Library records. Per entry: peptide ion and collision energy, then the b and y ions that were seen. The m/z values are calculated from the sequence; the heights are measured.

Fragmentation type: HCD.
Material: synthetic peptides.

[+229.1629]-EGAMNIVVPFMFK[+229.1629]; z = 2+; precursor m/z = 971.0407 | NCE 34
359.213 19 b1
376.276 30 y1
416.234 8 b2
487.271 21 b3
523.344 21 y2
618.312 16 b4
654.385 13 y3
732.355 34 b5
801.453 4 y4
845.439 35 b6
898.506 100 y5
944.507 49 b7
997.574 24 y6
1043.576 49 b8
1096.643 15 y7
1209.727 4 y8
1287.697 2 b10
1323.770 4 y9
1418.737 1 b11
1454.810 2 y10

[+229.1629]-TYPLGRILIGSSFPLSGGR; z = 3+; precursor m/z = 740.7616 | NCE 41
175.119 52 y1
232.140 5 y2
289.162 16 y3
293.669 6 y6^2+
331.218 60 b1
376.194 18 y4
459.274 48 b6^2+
489.278 8 y5
494.281 100 b2
515.816 8 b7^2+
572.358 14 b8^2+
586.331 63 y6
628.900 9 b9^2+
657.411 11 b10^2+
700.927 18 b11^2+
704.418 31 b4
733.399 17 y7
744.443 69 b12^2+
758.933 5 y15^2+
761.440 16 b5
817.977 38 b13^2+
820.431 16 y8
864.002 40 y17^2+
866.503 6 b14^2+
907.463 19 y9
945.533 22 y18^2+
964.485 80 y10
1023.583 17 b18^2+
1077.569 37 y11
1190.653 28 y12
1303.737 20 y13

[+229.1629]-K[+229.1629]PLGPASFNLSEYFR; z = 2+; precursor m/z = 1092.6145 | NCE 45
175.119 72 y1
322.187 17 y2
485.251 33 y3
555.358 19 b7^2+
587.428 100 b1
614.293 9 y4
628.892 8 b8^2+
684.481 7 b2
685.913 21 b9^2+
701.325 14 y5
797.565 14 b3
814.409 12 y6
854.586 14 b4
1075.521 7 y8
1109.708 7 b7
1162.553 7 y9
1330.643 9 y11
1387.664 14 y12
1597.801 17 y14

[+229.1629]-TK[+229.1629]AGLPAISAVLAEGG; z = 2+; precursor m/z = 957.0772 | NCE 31
262.103 2 y3
333.140 1 y4
446.225 2 y5
605.900 21 b8^2+
649.416 26 b9^2+
684.934 75 b10^2+
734.469 100 b11^2+
759.513 1 b3
791.011 40 b12^2+
816.534 2 b4
826.529 19 b13^2+
891.050 10 b14^2+
919.561 2 b15^2+
929.618 11 b5
1097.708 3 b7
1210.792 4 b8
1297.824 2 b9
1368.861 3 b10
1467.930 3 b11

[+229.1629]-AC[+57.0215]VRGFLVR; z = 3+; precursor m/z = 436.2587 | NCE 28
175.119 93 y1
194.139 1 y3^2+
267.674 4 y4^2+
274.187 10 y2
301.207 6 b1
358.707 35 b4^2+
374.235 3 y6^2+
387.218 6 b5^2+
387.271 19 y3
423.769 5 y7^2+
460.752 31 b6^2+
461.238 48 b2
517.294 100 b7^2+
534.340 9 y4
560.306 9 b3
566.829 93 b8^2+
591.361 42 y5

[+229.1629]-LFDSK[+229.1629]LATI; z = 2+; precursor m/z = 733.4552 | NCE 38
132.102 2 y1
233.150 5 y2
343.254 61 b1
490.323 19 b2
525.323 49 b5^2+
581.865 71 b6^2+
605.350 100 b3
617.384 94 b7^2+
667.908 44 b8^2+
692.382 10 b4
774.529 9 y5
861.561 52 y6
976.588 21 y7
1049.640 4 b5
1123.656 33 y8
1233.761 2 b7